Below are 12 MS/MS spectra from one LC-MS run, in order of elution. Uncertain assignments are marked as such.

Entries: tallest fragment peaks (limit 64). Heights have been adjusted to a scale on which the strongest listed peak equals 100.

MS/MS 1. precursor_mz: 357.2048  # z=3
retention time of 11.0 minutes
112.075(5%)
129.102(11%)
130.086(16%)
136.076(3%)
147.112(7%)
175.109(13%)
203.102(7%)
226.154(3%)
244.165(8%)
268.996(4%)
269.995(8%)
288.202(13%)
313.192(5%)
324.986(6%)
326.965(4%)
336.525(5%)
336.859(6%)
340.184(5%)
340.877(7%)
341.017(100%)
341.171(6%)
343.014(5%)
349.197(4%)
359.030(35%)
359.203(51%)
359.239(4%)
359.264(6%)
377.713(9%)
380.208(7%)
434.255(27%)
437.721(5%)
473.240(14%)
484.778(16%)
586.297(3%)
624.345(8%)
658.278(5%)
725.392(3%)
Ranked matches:
* TTLERPQPK [98%]
Annotated peaks: 129.102 y1-H2O, 130.086 y1-NH3, 147.112 y1, 175.109 a2, 203.102 b2, 226.154 y2-H2O, 244.165 y2, 313.192 y5++, 377.713 y6++, 434.255 y7++, 484.778 y8++

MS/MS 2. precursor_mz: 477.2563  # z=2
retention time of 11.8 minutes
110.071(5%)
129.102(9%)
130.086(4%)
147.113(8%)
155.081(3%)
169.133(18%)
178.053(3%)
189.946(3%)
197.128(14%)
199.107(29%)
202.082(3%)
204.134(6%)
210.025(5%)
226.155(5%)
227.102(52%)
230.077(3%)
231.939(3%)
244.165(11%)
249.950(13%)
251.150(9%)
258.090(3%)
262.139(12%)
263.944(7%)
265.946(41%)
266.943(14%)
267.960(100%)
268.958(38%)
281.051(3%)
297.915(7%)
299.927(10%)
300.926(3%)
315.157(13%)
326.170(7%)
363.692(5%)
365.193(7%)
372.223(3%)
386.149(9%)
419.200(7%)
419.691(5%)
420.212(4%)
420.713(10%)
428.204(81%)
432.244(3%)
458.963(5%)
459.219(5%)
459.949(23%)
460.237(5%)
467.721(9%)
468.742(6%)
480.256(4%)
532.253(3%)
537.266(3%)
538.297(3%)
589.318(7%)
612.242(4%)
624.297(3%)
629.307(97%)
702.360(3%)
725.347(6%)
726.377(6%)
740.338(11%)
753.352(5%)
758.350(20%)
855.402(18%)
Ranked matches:
* LNHLVDDK [65%]
* something unlisted [35%]
Annotated peaks: 110.071 imm(H), 129.102 y1-H2O, 130.086 y1-NH3, 147.113 y1, 262.139 y2, 363.692 y6++, 365.193 b3, 420.713 y7++, 468.742 prec-NH3++, 589.318 y5, 726.377 y6
Likely also present: VPEPC(cam)QPK (2+, m/z 477.74): 197.128 b2, 244.165 y2, 326.170 b3, 372.223 y3, 532.253 y4, 629.307 y5, 758.350 y6, 855.402 y7

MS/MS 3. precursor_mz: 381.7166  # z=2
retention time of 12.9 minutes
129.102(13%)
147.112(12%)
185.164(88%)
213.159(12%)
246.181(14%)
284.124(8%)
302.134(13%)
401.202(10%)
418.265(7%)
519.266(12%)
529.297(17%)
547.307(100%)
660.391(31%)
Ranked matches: no peptide assigned

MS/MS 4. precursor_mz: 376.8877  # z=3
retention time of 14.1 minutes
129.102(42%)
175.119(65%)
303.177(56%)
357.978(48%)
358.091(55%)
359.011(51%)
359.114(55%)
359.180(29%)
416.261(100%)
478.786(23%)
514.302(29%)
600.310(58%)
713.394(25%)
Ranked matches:
* TARPSSIIQR [98%]
Annotated peaks: 175.119 y1, 303.177 y2, 416.261 y3, 478.786 y8++, 514.302 y9++, 600.310 b6, 713.394 b7

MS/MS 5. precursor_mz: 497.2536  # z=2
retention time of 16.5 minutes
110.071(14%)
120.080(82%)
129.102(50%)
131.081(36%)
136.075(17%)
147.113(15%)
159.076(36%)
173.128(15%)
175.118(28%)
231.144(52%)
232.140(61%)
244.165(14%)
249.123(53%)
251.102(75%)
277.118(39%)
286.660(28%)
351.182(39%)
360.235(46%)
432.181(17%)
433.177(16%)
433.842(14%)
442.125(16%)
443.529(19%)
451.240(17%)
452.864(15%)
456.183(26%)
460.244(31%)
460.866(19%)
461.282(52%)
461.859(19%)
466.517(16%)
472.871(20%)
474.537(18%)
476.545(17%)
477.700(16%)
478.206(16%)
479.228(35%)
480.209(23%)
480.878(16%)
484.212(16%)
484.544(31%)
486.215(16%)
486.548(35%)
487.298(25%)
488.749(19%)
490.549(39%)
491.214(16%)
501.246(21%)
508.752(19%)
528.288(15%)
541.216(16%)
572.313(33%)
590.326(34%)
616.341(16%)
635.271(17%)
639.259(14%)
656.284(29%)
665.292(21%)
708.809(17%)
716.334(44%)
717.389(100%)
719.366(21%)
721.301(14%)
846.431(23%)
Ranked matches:
* FETEQALR [90%]
Annotated peaks: 120.080 imm(F), 175.118 y1, 249.123 a2, 277.118 b2, 487.298 y4, 616.341 y5, 635.271 b5, 717.389 y6, 846.431 y7

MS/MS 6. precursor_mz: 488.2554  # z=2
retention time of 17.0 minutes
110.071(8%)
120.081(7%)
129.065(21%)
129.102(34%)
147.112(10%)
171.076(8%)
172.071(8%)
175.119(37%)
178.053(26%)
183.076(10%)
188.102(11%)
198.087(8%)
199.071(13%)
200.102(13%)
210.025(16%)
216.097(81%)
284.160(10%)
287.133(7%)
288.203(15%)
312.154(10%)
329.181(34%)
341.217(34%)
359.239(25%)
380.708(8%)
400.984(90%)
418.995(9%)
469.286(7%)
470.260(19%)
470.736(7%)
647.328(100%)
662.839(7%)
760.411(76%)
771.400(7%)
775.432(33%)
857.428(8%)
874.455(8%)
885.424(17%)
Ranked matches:
* TNLC(cam)QAIR [90%]
Annotated peaks: 175.119 y1, 188.102 a2, 198.087 b2-H2O, 199.071 b2-NH3, 200.102 internal QA, 216.097 b2, 288.203 y2, 312.154 b3-NH3, 329.181 b3, 359.239 y3, 380.708 y6++, 469.286 y4-H2O, 647.328 y5, 760.411 y6, 857.428 y7-NH3, 874.455 y7

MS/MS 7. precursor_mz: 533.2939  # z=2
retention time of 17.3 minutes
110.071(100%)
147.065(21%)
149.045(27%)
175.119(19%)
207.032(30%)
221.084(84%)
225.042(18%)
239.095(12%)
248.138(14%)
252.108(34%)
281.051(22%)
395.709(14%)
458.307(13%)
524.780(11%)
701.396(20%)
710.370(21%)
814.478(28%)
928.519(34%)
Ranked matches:
* HNLGADVALR [95%]
Annotated peaks: 110.071 imm(H), 175.119 y1, 252.108 b2, 458.307 y4, 524.780 prec-NH3++, 701.396 y7, 814.478 y8, 928.519 y9

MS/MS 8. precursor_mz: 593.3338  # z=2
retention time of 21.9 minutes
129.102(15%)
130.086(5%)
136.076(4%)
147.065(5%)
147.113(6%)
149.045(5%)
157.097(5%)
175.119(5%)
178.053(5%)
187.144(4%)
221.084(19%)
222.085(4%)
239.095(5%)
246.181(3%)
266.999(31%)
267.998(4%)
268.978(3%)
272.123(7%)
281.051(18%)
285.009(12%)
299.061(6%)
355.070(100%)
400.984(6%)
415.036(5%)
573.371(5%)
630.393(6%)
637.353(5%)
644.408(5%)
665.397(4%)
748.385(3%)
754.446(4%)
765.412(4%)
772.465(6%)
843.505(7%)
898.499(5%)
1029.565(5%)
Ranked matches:
* GVDAAQAALLTR [98%]
Annotated peaks: 129.102 a2, 157.097 b2, 175.119 y1, 272.123 b3, 573.371 y5, 644.408 y6, 772.465 y7, 843.505 y8, 1029.565 y10
Likely also present: KPGVVTTASGLQYEVVK (3+, m/z 592.67): 147.113 y1, 246.181 y2, 637.353 y5, 754.446 b8, 765.412 y6, 898.499 b10

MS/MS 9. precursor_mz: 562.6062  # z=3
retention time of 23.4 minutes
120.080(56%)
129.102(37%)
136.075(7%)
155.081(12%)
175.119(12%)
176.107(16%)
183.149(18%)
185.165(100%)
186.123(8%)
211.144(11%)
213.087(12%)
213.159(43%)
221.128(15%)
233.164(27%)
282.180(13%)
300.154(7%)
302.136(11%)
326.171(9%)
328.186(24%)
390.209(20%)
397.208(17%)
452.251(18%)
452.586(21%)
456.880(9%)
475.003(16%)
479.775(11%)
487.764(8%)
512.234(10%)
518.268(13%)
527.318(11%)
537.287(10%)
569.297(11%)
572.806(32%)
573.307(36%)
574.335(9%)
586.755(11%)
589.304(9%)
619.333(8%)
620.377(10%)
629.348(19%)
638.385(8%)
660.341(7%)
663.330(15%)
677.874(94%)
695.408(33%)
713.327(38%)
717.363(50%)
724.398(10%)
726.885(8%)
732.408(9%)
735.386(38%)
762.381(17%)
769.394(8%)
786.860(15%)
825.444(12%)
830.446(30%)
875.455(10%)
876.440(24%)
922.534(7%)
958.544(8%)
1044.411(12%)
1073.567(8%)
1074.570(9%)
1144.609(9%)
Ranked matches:
* IFGPVKDYEC(cam)LC(cam)GK [70%]
* something unlisted [30%]
Annotated peaks: 120.080 imm(F), 129.102 y1-H2O, 136.075 imm(Y), 186.123 y2-H2O, 233.164 a2, 456.880 y11+++, 586.755 y9++, 713.327 y12++, 786.860 y13++, 1044.411 y8
Likely also present: VLDPLADKLGAAQGASR (3+, m/z 561.31): 175.119 y1, 213.159 b2, 328.186 b3, 390.209 y4, 518.268 y5, 589.304 y6, 660.341 y7, 717.363 y8, 830.446 y9, 958.544 y10, 1073.567 y11, 1144.609 y12

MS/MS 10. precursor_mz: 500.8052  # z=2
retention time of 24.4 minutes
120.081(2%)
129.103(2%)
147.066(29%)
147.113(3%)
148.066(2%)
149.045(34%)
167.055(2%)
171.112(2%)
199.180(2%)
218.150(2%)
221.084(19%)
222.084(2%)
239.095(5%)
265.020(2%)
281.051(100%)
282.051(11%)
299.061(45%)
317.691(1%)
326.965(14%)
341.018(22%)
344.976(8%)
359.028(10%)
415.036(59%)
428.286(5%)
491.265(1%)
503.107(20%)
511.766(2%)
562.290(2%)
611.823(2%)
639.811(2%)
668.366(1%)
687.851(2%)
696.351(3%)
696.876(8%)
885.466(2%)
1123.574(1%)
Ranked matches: no confident match

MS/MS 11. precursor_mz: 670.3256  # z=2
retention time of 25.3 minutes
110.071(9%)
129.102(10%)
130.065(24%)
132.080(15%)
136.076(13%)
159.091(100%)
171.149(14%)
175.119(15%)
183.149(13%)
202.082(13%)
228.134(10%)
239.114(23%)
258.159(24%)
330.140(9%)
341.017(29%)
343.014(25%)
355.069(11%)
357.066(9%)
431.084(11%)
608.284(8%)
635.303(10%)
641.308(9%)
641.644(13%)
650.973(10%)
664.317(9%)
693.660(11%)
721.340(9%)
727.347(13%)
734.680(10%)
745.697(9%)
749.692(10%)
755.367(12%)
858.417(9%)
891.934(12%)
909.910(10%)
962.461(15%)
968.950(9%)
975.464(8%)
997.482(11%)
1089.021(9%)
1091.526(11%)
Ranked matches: no reliable match

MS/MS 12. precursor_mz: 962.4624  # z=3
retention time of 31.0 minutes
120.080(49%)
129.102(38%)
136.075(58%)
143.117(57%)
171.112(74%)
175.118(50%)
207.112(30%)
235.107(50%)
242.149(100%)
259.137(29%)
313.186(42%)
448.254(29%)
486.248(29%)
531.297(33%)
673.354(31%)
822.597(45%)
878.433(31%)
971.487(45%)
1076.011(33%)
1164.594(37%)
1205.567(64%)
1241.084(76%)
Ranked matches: no reliable match

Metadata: Metaproteomic analysis of biological traces recovered from historical garments to identify proteins from humans, microbes and other organisms. Thirteen textile samples were analysed. The enzyme used for digestion was trypsin. Instrument for these spectra: Orbitrap Astral.